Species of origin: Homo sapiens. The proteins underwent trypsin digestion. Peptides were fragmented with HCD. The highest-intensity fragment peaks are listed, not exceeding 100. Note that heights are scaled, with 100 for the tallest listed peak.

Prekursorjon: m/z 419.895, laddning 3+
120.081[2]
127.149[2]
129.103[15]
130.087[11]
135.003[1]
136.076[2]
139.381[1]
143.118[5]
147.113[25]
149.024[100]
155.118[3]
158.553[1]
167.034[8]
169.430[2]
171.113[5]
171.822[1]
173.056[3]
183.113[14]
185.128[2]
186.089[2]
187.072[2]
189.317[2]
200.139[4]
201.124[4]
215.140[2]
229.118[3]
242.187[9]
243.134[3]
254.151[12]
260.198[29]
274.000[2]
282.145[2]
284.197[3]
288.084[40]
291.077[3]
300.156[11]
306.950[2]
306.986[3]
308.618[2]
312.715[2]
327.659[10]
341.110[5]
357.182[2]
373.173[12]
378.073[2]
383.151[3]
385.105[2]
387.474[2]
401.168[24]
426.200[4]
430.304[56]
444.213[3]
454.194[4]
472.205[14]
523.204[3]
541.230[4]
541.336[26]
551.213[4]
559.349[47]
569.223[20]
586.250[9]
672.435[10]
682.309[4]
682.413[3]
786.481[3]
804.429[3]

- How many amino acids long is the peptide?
  Residue count: 12.

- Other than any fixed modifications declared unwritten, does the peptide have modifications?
  Yes, namely deamidation on N1.

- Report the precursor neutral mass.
  1256.663 Da, from (m/z − 1.00728) × 3.

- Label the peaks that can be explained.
  147.113 -> y1 +K | 260.198 -> y2 +L | 430.304 -> y4 +GI | 559.349 -> y5 +E | 672.435 -> y6 +I | 786.481 -> y7 +N | 173.056 -> b2 +N[Deamidated]G | 288.084 -> b3 +D | 401.168 -> b4 +L | 472.205 -> b5 +A | 586.250 -> b6 +N | 129.103 -> y1-H2O | 130.087 -> y1-NH3 | 242.187 -> y2-H2O | 541.336 -> y5-H2O | 454.194 -> b5-H2O | 569.223 -> b6-NH3 | 682.309 -> b7-NH3 | 373.173 -> a4 | 444.213 -> a5 | 143.118 -> internal GI-CO | 171.113 -> internal GI | 185.128 -> internal LA | 186.089 -> internal AN | 187.072 -> internal EG | 201.124 -> internal DL-CO | 215.140 -> internal IE-CO | 229.118 -> internal DL | 243.134 -> internal IE | 284.197 -> internal GIL | 300.156 -> internal DLA

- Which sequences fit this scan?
  N[Deamidated]GDLANIEGILK
Match probability: 99%
Not ruled out: none close

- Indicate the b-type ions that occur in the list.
  b2, b3, b4, b5 and b6.